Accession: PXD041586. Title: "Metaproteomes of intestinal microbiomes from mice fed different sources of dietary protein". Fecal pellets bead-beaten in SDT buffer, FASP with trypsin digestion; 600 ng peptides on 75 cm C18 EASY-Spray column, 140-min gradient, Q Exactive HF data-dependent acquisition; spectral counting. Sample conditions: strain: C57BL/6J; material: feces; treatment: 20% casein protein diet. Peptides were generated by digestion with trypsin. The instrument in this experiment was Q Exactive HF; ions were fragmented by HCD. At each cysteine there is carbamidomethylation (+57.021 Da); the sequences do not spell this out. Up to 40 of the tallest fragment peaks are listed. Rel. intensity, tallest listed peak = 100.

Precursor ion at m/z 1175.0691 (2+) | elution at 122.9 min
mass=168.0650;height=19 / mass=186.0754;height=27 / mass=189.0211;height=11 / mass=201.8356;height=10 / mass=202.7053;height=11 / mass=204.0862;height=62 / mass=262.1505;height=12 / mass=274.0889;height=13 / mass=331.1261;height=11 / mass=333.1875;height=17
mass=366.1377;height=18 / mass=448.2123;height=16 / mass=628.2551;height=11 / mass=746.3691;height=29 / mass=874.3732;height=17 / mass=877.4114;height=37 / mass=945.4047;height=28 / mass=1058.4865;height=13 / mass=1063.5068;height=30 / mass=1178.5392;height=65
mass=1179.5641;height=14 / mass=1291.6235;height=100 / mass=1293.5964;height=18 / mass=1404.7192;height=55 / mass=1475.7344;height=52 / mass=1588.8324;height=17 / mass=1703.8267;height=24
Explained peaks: {"262.1505": "y2", "333.1875": "y3", "448.2123": "y4", "746.3691": "y7", "877.4114": "y8", "1063.5068": "y10", "1178.5392": "y11", "1291.6235": "y12", "1404.7192": "y13", "1475.7344": "y14", "1588.8324": "y15", "1703.8267": "y16", "874.3732": "b8", "945.4047": "b9", "1058.4865": "b10", "628.2551": "b6-H2O"}
ID: SDSQDLDLAILDSVMGQLDASR
Probability: 99%
Not ruled out: none close
Modified residues: none; Elemental formula: C96H161N27O39S; Calculated mass: 2348.1166 Da; Intensity explained: 71%; Bonds covered: 12 of 21; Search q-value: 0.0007; Source protein: Aminopeptidase NAALADL1 (Naaladl1, Q7M758); Location: 40-61